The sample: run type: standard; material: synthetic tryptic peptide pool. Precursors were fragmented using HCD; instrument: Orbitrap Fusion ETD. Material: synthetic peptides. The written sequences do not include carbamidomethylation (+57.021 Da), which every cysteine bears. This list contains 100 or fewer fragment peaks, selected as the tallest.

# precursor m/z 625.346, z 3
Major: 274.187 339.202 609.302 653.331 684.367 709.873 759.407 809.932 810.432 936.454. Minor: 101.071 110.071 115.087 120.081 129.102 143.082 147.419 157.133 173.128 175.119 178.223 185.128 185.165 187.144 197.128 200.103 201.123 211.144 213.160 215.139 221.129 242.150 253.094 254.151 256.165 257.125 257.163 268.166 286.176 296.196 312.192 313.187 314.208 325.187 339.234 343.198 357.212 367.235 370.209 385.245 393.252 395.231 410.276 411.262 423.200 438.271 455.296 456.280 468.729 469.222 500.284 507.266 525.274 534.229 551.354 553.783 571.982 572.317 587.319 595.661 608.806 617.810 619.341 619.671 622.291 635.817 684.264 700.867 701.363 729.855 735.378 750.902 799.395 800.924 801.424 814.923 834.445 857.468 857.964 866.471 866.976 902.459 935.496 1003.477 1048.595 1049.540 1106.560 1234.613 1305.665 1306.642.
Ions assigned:
175.12 y1
274.19 y2
500.28 y4
587.32 y5
684.37 y6
799.40 y7
936.45 y8
468.73 y8 2+
1049.54 y9
525.27 y9 2+
1106.56 y10
553.78 y10 2+
1234.61 y11
617.81 y11 2+
1305.67 y12
653.33 y12 2+
709.87 y13 2+
759.41 y14 2+
809.93 y15 2+
866.47 y16 2+
143.08 b2
256.17 b3
357.21 b4
456.28 b5
800.92 b16 2+
257.16 y2-NH3
608.81 y11-H2O 2+
609.30 y11-NH3 2+
700.87 y13-H2O 2+
701.36 y13-NH3 2+
801.42 y15-NH3 2+
857.47 y16-H2O 2+
857.96 y16-NH3 2+
339.20 b4-H2O
438.27 b5-H2O
551.35 b6-H2O
115.09 a2
619.34 prec-H2O 3+
619.67 prec-NH3 3+
157.13 int AL-CO
173.13 int TV-CO
185.13 int AL
185.17 int VL-CO
187.14 int LT-CO
197.13 int LT-H2O
200.10 int AQ
201.12 int TV
213.16 int VL
215.14 int LT
253.09 int HD
257.13 int AQG
268.17 int ALT-H2O
286.18 int ALT
296.20 int LTV-H2O
313.19 int LAQ
314.21 int LTV
370.21 int LAQG
385.25 int ALTV
423.20 int GLHD
101.07 Q immonium
110.07 H immonium
469.22 y8 2+ isotope
810.43 y15 2+ isotope
866.98 y16 2+ isotope
Candidate sequences: {"AALTVLAQGLHDPSPEVR": "99%"}
Modifications: none
Elemental formula: C82H136N24O26
Calculated mass: 1873.0058 Da
Matched intensity: 87%
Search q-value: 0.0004
Measured neutral mass: 1873.016 Da
Peptide ends: one end was not made by the enzyme
Order not fixed by the main ion series: P15-E16